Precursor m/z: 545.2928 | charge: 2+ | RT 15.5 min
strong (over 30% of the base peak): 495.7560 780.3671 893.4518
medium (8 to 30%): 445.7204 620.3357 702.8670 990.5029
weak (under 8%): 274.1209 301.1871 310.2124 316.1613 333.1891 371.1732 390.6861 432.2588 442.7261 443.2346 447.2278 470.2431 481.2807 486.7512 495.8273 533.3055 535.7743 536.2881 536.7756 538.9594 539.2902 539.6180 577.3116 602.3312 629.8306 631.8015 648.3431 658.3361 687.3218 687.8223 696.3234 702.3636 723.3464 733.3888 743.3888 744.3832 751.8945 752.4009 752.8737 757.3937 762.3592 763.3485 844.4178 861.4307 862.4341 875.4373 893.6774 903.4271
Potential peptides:
  VPIC(cam)STVTGR [0.90]
Mods: carbamidomethylation on C4; Error: +5.7 ppm; Explained intensity: 77%; Cleavages seen: 7 of 9; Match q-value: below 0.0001; Taxon: Myxococcus xanthus; Measured neutral mass: 1088.571 Da; Order taken from the database: T8-R10
Ion assignments: 333.1891 = y3, 432.2588 = y4, 533.3055 = y5, 620.3357 = y6, 780.3671 = y7, 390.6861 = y7 2+, 893.4518 = y8, 447.2278 = y8 2+, 990.5029 = y9, 495.7560 = y9 2+, 310.2124 = b3, 470.2431 = b4, 757.3937 = b7, 316.1613 = y3-NH3, 602.3312 = y6-H2O, 762.3592 = y7-H2O, 875.4373 = y8-H2O, 486.7512 = y9-H2O 2+, 536.2881 = precursor-H2O 2+, 536.7756 = precursor-NH3 2+, 274.1209 = internal-IC(cam), 371.1732 = internal-PIC(cam)

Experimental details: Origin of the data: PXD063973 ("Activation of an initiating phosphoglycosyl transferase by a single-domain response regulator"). The sample was obtained from Myxococcus xanthus DK 1622. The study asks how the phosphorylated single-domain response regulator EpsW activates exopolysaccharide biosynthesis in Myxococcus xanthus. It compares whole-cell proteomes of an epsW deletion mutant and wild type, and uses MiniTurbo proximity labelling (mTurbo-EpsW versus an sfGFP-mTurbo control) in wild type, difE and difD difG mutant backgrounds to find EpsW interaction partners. The digest was prepared with trypsin. The instrument in this experiment was Orbitrap Exploris 480; ions were fragmented by HCD.